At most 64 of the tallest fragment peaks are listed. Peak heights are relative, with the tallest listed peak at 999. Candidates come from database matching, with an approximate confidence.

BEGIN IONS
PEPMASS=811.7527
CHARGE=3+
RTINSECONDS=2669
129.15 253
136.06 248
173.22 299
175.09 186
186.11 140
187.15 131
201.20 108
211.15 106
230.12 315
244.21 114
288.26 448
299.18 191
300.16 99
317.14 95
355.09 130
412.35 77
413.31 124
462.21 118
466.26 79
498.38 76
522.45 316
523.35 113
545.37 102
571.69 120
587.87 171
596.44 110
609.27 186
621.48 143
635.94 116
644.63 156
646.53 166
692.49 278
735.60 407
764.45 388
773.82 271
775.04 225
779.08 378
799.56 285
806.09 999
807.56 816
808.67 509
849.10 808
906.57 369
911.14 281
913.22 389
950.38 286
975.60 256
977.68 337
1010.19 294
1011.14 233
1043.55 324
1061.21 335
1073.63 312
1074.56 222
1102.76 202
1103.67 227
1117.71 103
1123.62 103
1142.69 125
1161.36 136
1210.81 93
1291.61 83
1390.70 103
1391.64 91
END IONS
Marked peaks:
y(1) +R	175.09
y(2) +I	288.26
y(4) +KE	545.37
y(6) +YV	807.56
y(7) +V	906.57
y(8) +H	1043.55
y(8)^2+	522.45
y(9) +V	1142.69
y(10)^2+ +V	621.48
y(15)^2+	849.10
y(16)^2+ +K	913.22
y(17)^2+ +E	977.68
y(19)^2+ +SY	1102.76
y(19)^3+	735.60
y(20)^3+ +D	773.82
b(2) +ND	230.12
b(3) +S	317.14
b(5) +YE	609.27
b(12)	1291.61
b(12)^2+	646.53
b(13) +V	1390.70
b(14)^2+ +H	764.45
b(19)^2+	1073.63
b(3)-18	299.18
b(4)-18	462.21
b(11)-18^2+	587.87
p-18^3+	806.09
imm Y	136.06
y(6) isotope	808.67
b(13) isotope	1391.64
Peptide call: NDSYEKGPDSVVVHVYVKEIR
Reliability: 0.99
PTMs: none
Chemical formula: C108H169N29O35
Calculated mass: 2432.2336 Da
Backbone bonds with an ion: 14 of 20
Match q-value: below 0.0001
Source protein: Ubiquitin carboxyl-terminal hydrolase 19 (Usp19, Q3UJD6)
Species: Mus musculus

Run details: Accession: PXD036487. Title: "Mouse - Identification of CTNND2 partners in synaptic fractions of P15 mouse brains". This one is from Mus musculus. Sample conditions: strain: Swiss; material: brain synaptic membrane fraction; time: postnatal day 15. For digestion, trypsin was used. Setup: Orbitrap Fusion, HCD. The fragment scans are low resolution (about ±0.5 m/z).